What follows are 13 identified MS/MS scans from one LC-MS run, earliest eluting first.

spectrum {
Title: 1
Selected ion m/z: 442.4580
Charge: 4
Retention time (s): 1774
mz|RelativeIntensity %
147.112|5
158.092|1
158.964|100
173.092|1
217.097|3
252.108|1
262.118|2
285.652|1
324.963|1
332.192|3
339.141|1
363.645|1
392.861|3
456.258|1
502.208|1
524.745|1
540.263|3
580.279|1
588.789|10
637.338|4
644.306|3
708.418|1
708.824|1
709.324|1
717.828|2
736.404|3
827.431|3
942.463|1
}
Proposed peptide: FNAEEPHDKETHGQK
Estimated confidence: very high
Formula: C75H111N23O27
Error: +0.5 ppm
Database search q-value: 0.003
Peaks accounted for:
  147.112 y1 +K
  332.192 y3 +GQ
  285.652 y5++ +TH
  827.431 y7 +KE
  942.463 y8 +D
  540.263 y9++ +H
  588.789 y10++ +P
  392.861 y10+++
  717.828 y12++ +EE
  262.118 b2 +FN
  580.279 y10-NH3++
  644.306 y11-H2O++
  708.824 y12-H2O++
  709.324 y12-H2O++ isotope

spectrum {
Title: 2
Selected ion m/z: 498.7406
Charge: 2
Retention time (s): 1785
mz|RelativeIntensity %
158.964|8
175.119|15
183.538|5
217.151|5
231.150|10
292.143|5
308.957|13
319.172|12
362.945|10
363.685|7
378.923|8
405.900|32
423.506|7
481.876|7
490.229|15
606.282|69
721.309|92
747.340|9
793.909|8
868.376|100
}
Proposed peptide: KFDGTEGSR
Estimated confidence: very high
Formula: C41H65N13O16
Error: -0.6 ppm
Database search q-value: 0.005
Peaks accounted for:
  175.119 y1 +R
  319.172 y3 +GS
  606.282 y6 +GTE
  721.309 y7 +D
  868.376 y8 +F
  490.229 precursor-NH3++

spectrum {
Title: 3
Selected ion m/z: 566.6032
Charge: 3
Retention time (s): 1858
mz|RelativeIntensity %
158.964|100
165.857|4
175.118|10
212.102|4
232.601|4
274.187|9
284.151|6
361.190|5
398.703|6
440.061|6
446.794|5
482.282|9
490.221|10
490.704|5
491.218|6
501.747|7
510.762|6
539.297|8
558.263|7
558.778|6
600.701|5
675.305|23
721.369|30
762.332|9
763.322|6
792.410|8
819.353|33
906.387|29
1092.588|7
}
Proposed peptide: RGPGAAGPGASGSGQGEER
Estimated confidence: high
Formula: C66H108N26O27
Error: +0.0 ppm
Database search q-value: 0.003
Peaks accounted for:
  175.118 y1 +R
  490.221 y4 +GEE
  675.305 y6 +GQ
  762.332 y7 +S
  819.353 y8 +G
  906.387 y9 +S
  284.151 b7++
  721.369 b9 +PG
  361.190 b9++
  792.410 b10 +A
  212.102 int(GPG)

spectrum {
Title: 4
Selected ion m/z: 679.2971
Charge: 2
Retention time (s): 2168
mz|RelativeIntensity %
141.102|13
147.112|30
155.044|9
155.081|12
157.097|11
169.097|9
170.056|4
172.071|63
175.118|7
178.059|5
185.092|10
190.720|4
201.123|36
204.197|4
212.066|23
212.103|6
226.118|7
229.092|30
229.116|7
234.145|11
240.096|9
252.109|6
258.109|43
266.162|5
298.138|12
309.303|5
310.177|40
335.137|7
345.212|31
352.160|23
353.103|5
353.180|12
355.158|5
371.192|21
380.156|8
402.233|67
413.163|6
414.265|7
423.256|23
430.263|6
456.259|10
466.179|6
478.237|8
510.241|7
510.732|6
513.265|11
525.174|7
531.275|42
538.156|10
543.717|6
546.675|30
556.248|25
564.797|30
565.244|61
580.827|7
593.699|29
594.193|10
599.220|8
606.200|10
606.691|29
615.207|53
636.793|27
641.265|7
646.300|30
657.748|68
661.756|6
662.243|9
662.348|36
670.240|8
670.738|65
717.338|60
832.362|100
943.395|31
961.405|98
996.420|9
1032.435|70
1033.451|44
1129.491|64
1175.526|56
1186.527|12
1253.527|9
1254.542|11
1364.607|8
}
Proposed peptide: NGGPAEDADEGPTK
Estimated confidence: very high
Formula: C54H84N16O25
Error: +0.2 ppm
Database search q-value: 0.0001
Peaks accounted for:
  147.112 y1 +K
  345.212 y3 +PT
  402.233 y4 +G
  531.275 y5 +E
  646.300 y6 +D
  717.338 y7 +A
  832.362 y8 +D
  961.405 y9 +E
  1032.435 y10 +A
  1129.491 y11 +P
  565.244 y11++
  1186.527 y12 +G
  172.071 b2 +NG
  229.092 b3 +G
  513.265 y5-H2O
  943.395 y9-H2O
  556.248 y11-H2O++
  155.044 b2-NH3
  212.066 b3-NH3
  380.156 b5-NH3
  141.102 int(PA-CO)
  155.081 int(GP)
  169.097 int(PA)
  212.103 int(GGP)
  226.118 int(GPA)
  298.138 int(PAE)
  355.158 int(GPAE)
  413.163 int(PAED)

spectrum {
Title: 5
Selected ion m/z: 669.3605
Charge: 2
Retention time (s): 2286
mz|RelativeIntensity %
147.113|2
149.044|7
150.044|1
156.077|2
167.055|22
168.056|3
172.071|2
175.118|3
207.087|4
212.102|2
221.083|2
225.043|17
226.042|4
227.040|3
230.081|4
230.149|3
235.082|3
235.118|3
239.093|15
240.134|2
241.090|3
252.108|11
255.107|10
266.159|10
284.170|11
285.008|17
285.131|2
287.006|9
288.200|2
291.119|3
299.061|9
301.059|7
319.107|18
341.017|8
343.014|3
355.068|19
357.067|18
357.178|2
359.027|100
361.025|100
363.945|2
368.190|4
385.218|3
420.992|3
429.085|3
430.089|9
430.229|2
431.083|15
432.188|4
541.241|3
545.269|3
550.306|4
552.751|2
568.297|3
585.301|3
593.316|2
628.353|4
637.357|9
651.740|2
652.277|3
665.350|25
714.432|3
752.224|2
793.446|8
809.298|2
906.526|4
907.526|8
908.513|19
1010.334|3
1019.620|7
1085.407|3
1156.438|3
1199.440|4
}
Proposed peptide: NGM(+15.99)ILKPHFHK
Estimated confidence: high
Formula: C61H96N18O14S
Error: -0.7 ppm
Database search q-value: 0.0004
Peaks accounted for:
  147.113 y1 +K
  284.170 y2 +H
  568.297 y4 +HF
  665.350 y5 +P
  793.446 y6 +K
  906.526 y7 +L
  1019.620 y8 +I
  172.071 b2 +NG
  319.107 b3 +M(+15.99)
  432.188 b4 +I
  545.269 b5 +L
  266.159 y2-H2O
  255.107 b3-CH4SO
  368.190 b4-CH4SO
  637.357 precursor-CH4SO++

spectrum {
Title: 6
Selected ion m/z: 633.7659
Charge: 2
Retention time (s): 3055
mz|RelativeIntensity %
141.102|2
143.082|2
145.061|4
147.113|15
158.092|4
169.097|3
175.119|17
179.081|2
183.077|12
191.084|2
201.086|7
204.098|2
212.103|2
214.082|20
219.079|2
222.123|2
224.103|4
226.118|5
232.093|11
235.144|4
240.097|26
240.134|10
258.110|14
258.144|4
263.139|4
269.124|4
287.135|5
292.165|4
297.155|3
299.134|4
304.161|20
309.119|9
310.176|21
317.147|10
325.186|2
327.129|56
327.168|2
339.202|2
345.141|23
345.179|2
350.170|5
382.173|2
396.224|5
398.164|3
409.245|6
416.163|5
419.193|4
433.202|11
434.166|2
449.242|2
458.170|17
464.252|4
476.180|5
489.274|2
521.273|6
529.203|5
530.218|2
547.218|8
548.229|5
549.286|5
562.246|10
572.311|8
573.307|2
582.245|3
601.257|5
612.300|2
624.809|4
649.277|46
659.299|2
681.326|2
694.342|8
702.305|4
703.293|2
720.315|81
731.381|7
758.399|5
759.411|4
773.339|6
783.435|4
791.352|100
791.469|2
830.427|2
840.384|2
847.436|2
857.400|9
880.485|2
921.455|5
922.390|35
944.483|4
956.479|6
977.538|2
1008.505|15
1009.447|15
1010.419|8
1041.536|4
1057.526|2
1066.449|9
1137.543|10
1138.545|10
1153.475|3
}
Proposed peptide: (+42.01)-ASGSMAASEEER
Estimated confidence: very high
Formula: C48H79N15O23S
Error: -1.7 ppm
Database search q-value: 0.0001
Peaks accounted for:
  175.119 y1 +R
  304.161 y2 +E
  433.202 y3 +E
  562.246 y4 +E
  649.277 y5 +S
  720.315 y6 +A
  791.352 y7 +A
  922.390 y8 +M
  1066.449 y10 +GS
  1153.475 y11 +S
  201.086 b2 +(+42.01)-AS
  258.110 b3 +G
  345.141 b4 +S
  476.180 b5 +M
  547.218 b6 +A
  158.092 y1-NH3
  287.135 y2-NH3
  702.305 y6-H2O
  703.293 y6-NH3
  773.339 y7-H2O
  183.077 b2-H2O
  240.097 b3-H2O
  327.129 b4-H2O
  458.170 b5-H2O
  529.203 b6-H2O
  317.147 a4
  143.082 int(AA)
  145.061 int(SG)
  191.084 int(SM-CO)
  214.082 int(SGS-H2O)
  219.079 int(SM)
  232.093 int(SGS)
Probably co-isolated: KESYSVYVYK, charge 2, m/z 633.32; its peaks: y1 147.113, b2 258.144, y2 310.176, b3 345.179, y3 409.245, y4 572.311, b6 694.342, b7 857.400, y8 1008.505, y9 1137.543

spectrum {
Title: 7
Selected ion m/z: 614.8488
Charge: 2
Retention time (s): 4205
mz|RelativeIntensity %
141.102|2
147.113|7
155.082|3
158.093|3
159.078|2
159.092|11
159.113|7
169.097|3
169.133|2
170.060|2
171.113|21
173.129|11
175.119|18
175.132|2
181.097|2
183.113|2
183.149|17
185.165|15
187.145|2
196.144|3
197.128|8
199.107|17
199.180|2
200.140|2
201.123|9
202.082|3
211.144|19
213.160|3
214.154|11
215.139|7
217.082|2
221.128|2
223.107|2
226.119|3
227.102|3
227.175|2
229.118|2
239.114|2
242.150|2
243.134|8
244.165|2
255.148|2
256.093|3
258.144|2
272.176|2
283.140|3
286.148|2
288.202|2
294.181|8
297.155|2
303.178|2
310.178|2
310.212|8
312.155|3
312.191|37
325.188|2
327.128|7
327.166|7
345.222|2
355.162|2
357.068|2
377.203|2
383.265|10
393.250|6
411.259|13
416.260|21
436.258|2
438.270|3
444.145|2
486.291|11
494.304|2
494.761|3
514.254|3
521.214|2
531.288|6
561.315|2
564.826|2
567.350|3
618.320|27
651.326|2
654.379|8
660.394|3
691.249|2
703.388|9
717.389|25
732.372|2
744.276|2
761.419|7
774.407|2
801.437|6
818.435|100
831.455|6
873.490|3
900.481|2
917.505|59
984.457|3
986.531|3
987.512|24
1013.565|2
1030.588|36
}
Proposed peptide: TPLVTVSDLQR
Estimated confidence: very high
Formula: C53H93N15O18
Error: +0.6 ppm
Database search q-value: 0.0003
Peaks accounted for:
  175.119 y1 +R
  303.178 y2 +Q
  416.260 y3 +L
  531.288 y4 +D
  618.320 y5 +S
  717.389 y6 +V
  818.435 y7 +T
  917.505 y8 +V
  1030.588 y9 +L
  199.107 b2 +TP
  312.191 b3 +L
  411.259 b4 +V
  158.093 y1-NH3
  286.148 y2-NH3
  900.481 y8-NH3
  1013.565 y9-NH3
  181.097 b2-H2O
  294.181 b3-H2O
  393.250 b4-H2O
  171.113 a2
  383.265 a4
  173.129 int(VT-CO)
  183.113 int(VT-H2O)
  183.149 int(PL-CO)
  185.165 int(LV-CO)
  201.123 int(VT)
  211.144 int(PL)
  213.160 int(LV)
  214.154 int(LQ-CO)
  229.118 int(DL)
  242.150 int(LQ)
  310.212 int(PLV)

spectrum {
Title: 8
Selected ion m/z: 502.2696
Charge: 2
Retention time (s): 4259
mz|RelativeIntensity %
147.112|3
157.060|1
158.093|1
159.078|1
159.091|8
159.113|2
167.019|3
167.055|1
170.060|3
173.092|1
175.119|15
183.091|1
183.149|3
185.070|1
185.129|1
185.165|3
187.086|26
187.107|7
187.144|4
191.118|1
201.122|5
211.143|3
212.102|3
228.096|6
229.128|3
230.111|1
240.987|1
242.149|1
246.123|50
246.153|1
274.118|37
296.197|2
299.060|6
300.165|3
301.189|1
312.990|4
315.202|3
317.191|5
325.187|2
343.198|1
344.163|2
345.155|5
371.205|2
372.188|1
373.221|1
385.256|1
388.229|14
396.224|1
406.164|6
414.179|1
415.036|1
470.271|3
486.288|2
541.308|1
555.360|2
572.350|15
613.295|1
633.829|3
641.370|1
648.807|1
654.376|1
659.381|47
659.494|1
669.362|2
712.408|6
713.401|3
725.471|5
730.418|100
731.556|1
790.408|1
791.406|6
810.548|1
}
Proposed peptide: SWASALAAAR
Estimated confidence: very high
Formula: C44H70N14O13
Error: -0.0 ppm
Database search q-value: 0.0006
Peaks accounted for:
  175.119 y1 +R
  246.153 y2 +A
  317.191 y3 +A
  388.229 y4 +A
  572.350 y6 +AL
  659.381 y7 +S
  730.418 y8 +A
  274.118 b2 +SW
  345.155 b3 +A
  158.093 y1-NH3
  229.128 y2-NH3
  300.165 y3-NH3
  371.205 y4-NH3
  641.370 y7-H2O
  712.408 y8-H2O
  414.179 b4-H2O
  246.123 a2
  185.129 int(AL)
  212.102 int(ASA-H2O)
  230.111 int(ASA)
  343.198 int(ASAL)
  159.091 Imm-W

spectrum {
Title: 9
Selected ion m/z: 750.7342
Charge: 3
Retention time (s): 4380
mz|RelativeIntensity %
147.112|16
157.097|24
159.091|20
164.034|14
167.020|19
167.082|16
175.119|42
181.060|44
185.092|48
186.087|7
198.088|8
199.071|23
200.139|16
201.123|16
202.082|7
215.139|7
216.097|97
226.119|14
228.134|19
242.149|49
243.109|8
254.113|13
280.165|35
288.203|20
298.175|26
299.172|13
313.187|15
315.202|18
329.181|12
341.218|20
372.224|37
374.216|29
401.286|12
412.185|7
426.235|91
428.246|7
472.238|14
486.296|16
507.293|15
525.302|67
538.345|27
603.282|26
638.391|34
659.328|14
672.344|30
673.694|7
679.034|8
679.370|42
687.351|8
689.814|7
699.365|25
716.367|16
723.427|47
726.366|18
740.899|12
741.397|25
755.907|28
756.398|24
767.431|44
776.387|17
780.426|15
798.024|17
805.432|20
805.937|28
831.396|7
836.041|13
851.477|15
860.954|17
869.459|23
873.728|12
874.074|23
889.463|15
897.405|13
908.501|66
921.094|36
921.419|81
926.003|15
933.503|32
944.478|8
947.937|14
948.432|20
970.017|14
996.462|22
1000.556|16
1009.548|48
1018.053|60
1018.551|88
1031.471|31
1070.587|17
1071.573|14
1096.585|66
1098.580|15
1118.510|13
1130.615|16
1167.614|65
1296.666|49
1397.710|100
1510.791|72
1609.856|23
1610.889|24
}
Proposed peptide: SQPSLQVITEASTGQGQHLIR
Estimated confidence: very high
Formula: C95H160N30O33
Error: +1.9 ppm
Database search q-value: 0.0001
Peaks accounted for:
  175.119 y1 +R
  288.203 y2 +I
  401.286 y3 +L
  538.345 y4 +H
  723.427 y6 +GQ
  851.477 y7 +Q
  908.501 y8 +G
  1009.548 y9 +T
  1096.585 y10 +S
  1167.614 y11 +A
  1296.666 y12 +E
  1397.710 y13 +T
  699.365 y13++
  1510.791 y14 +I
  755.907 y14++
  1609.856 y15 +V
  805.432 y15++
  869.459 y16++ +Q
  926.003 y17++ +L
  1018.053 y19++ +PS
  679.034 y19+++
  216.097 b2 +SQ
  860.954 y16-NH3++
  198.088 b2-H2O
  199.071 b2-NH3
  243.109 int(GQG)
  280.165 int(PSL-H2O)
  298.175 int(PSL)
  329.181 int(SLQ)
  341.218 int(LQV)
  426.235 int(QPSL)
  428.246 int(SLQV)
  525.302 int(PSLQV)
  805.937 y15++ isotope
  1018.551 y19++ isotope

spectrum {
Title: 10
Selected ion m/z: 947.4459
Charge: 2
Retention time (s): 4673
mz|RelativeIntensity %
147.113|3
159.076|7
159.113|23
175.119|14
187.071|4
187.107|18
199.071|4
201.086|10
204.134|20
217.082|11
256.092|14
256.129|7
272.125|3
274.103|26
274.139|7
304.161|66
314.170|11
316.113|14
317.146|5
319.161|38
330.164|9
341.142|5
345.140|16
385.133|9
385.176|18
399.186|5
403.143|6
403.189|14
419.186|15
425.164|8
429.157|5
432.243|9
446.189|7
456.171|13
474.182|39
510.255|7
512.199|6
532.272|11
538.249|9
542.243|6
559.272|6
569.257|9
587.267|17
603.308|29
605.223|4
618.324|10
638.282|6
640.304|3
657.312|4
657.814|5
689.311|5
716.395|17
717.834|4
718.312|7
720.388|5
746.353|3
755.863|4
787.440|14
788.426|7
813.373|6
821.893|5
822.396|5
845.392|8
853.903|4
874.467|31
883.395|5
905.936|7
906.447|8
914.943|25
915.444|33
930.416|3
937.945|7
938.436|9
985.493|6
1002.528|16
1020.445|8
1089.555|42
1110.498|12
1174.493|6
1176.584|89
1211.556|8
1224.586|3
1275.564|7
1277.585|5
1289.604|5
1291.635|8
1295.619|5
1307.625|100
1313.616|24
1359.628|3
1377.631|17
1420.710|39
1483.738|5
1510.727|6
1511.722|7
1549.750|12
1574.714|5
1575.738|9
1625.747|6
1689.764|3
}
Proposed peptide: ASDAEIMSSQSALALDER
Estimated confidence: very high
Formula: C76H128N22O32S
Error: -0.7 ppm
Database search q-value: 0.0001
Peaks accounted for:
  175.119 y1 +R
  304.161 y2 +E
  419.186 y3 +D
  532.272 y4 +L
  603.308 y5 +A
  716.395 y6 +L
  874.467 y8 +SA
  1002.528 y9 +Q
  1089.555 y10 +S
  1176.584 y11 +S
  1307.625 y12 +M
  1420.710 y13 +I
  1549.750 y14 +E
  159.076 b2 +AS
  274.103 b3 +D
  345.140 b4 +A
  474.182 b5 +E
  587.267 b6 +I
  718.312 b7 +M
  985.493 y9-NH3
  1289.604 y12-H2O
  256.092 b3-H2O
  456.171 b5-H2O
  569.257 b6-H2O
  317.146 a4
  446.189 a5
  559.272 a6
  938.436 precursor-H2O++
  187.071 int(DA)
  201.086 int(AE)
  314.170 int(AEI)
  316.113 int(DAE)
  403.143 int(SDAE)

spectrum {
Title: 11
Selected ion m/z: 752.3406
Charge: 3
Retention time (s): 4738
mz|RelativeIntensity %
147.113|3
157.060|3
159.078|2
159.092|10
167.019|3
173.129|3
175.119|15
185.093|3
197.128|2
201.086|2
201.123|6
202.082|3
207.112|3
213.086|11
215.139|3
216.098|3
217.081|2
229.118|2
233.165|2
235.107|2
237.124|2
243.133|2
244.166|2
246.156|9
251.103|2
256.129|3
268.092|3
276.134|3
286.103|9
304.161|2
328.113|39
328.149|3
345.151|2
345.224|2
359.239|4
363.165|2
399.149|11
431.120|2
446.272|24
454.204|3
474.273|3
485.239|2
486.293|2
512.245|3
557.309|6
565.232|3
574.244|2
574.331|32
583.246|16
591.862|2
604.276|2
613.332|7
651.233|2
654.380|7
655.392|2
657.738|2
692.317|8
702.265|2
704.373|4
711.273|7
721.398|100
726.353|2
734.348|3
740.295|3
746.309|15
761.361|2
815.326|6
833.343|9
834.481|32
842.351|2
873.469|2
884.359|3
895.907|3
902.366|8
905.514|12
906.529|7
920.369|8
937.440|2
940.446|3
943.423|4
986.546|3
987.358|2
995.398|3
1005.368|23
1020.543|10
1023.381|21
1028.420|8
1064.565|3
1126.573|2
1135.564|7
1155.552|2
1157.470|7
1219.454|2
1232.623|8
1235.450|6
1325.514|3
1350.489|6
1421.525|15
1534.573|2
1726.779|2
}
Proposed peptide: SGTAHEYSSCPDDAIFQSLAR
Estimated confidence: very high
Formula: C95H143N27O35S
Error: +1.7 ppm
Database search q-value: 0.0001
Peaks accounted for:
  175.119 y1 +R
  246.156 y2 +A
  359.239 y3 +L
  446.272 y4 +S
  574.331 y5 +Q
  721.398 y6 +F
  834.481 y7 +I
  905.514 y8 +A
  1020.543 y9 +D
  1135.564 y10 +D
  1232.623 y11 +P
  454.204 b5
  583.246 b6 +E
  746.309 b7 +Y
  833.343 b8 +S
  920.369 b9 +S
  1023.381 b10 +C
  1235.450 b12 +PD
  1350.489 b13 +D
  1421.525 b14 +A
  711.273 b14++
  557.309 y5-NH3
  704.373 y6-NH3
  565.232 b6-H2O
  815.326 b8-H2O
  902.366 b9-H2O
  1005.368 b10-H2O
  702.265 b14-H2O++
  173.129 int(SL-CO)
  185.093 int(PD-CO)
  201.123 int(SL)
  213.086 int(PD)
  216.098 int(QS)
  251.103 int(YS)
  276.134 int(FQ)
  328.113 int(PDD)
  363.165 int(FQS)
  399.149 int(PDDA)
  431.120 int(CPDD)

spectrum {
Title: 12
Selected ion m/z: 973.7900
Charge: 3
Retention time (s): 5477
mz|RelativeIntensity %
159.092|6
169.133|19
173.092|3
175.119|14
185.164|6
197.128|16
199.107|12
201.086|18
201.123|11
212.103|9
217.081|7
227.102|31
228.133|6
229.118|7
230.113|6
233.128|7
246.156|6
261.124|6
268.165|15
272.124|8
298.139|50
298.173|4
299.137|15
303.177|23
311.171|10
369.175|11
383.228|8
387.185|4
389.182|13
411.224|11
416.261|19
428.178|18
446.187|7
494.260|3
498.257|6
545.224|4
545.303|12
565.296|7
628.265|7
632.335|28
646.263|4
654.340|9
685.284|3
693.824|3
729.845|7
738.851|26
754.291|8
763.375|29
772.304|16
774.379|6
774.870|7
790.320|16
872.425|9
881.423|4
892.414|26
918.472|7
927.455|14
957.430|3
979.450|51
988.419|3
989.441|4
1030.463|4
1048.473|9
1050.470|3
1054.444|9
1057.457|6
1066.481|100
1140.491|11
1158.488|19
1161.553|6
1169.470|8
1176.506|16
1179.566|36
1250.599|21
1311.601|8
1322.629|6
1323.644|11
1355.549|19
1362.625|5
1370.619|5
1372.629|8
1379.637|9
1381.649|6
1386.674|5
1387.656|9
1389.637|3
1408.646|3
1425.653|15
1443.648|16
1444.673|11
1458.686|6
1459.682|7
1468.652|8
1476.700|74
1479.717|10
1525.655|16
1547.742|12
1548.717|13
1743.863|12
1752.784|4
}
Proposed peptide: AEAESGTGSPTSTPVAPEALSSEMSELGAR
Estimated confidence: very high
Formula: C119H195N33O50S
Error: +1.0 ppm
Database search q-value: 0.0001
Peaks accounted for:
  175.119 y1 +R
  246.156 y2 +A
  303.177 y3 +G
  416.261 y4 +L
  545.303 y5 +E
  632.335 y6 +S
  763.375 y7 +M
  892.414 y8 +E
  979.450 y9 +S
  1066.481 y10 +S
  1179.566 y11 +L
  1250.599 y12 +A
  1379.637 y13 +E
  1476.700 y14 +P
  738.851 y14++
  1547.742 y15 +A
  774.379 y15++
  1743.863 y17 +PV
  872.425 y17++
  201.086 b2 +AE
  272.124 b3 +A
  545.224 b6 +ESG
  646.263 b7 +T
  790.320 b9 +GS
  988.419 b11 +PT
  1176.506 b13 +ST
  1372.629 b15 +PV
  1443.648 b16 +A
  1048.473 y10-H2O
  1161.553 y11-H2O
  1362.625 y13-NH3
  1458.686 y14-H2O
  1459.682 y14-NH3
  729.845 y14-H2O++
  628.265 b7-H2O
  685.284 b8-H2O
  772.304 b9-H2O
  1158.488 b13-H2O
  1425.653 b16-H2O
  173.092 a2
  169.133 int(PV-CO)
  197.128 int(PV)
  199.107 int(PT)
  201.123 int(LS)
  217.081 int(ES)
  227.102 int(PE)
  268.165 int(PVA)
  298.139 int(APE)
  369.175 int(APEA)
  387.185 int(PTST)
  411.224 int(PEAL)
  494.260 int(PVAPE)
  498.257 int(PEALS)
  565.296 int(PVAPEA)

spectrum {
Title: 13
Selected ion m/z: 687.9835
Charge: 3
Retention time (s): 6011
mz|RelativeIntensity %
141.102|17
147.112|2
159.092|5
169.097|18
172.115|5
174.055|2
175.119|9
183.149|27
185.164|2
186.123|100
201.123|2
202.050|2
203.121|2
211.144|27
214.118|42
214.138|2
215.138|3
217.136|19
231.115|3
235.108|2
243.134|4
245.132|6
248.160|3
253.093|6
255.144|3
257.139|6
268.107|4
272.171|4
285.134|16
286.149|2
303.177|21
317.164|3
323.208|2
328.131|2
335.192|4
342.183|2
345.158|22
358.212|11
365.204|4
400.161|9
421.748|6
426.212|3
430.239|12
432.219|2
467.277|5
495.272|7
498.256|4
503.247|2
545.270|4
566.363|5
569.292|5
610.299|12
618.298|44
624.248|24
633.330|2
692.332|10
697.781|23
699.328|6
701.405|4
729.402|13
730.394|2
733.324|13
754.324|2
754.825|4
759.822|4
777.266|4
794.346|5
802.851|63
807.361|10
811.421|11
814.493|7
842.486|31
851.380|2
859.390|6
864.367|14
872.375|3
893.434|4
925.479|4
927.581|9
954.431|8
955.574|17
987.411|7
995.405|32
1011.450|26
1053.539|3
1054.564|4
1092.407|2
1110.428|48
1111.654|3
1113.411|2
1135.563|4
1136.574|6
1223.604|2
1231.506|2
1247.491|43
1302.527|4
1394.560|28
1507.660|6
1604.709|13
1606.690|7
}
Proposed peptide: NVMIPIFHDMMDWEQR
Estimated confidence: very high
Formula: C91H136N24O25S3
Error: +0.8 ppm
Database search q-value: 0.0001
Peaks accounted for:
  175.119 y1 +R
  303.177 y2 +Q
  432.219 y3 +E
  618.298 y4 +W
  733.324 y5 +D
  864.367 y6 +M
  995.405 y7 +M
  1110.428 y8 +D
  1247.491 y9 +H
  624.248 y9++
  1394.560 y10 +F
  697.781 y10++
  754.324 y11++ +I
  802.851 y12++ +P
  859.390 y13++ +I
  214.118 b2 +NV
  345.158 b3 +M
  286.149 y2-NH3
  328.131 b3-NH3
  186.123 a2
  317.164 a3
  183.149 int(IP-CO)
  203.121 int(VM-CO)
  211.144 int(IP)
  217.136 int(MI-CO)
  231.115 int(VM)
  245.132 int(MI)
  253.093 int(HD)
  257.139 int(FH-CO)
  285.134 int(FH)
  342.183 int(MIP)
  358.212 int(PIF)
  400.161 int(FHD)
  495.272 int(PIFH)
  610.299 int(PIFHD)
  159.092 Imm-W

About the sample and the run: This one is from Rattus norvegicus. The study asks how the activated GLP-1 receptor in pancreatic beta cells links to mitochondrial remodelling. Anti-FLAG co-immunoprecipitates from rat INS-1 832/3 cells stably expressing SNAP/FLAG-tagged human GLP-1R were analysed by label-free LC-MS/MS to define receptor interactors under vehicle versus brief agonist stimulation. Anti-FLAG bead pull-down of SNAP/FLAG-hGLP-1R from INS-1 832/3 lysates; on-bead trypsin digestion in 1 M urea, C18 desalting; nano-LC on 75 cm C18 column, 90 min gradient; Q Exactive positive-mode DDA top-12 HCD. The sample: material: beta cell line (insulinoma cells); extract: anti-FLAG co-immunoprecipitate, on-bead tryptic digest. Digestion: trypsin. These are HCD spectra acquired on Q Exactive.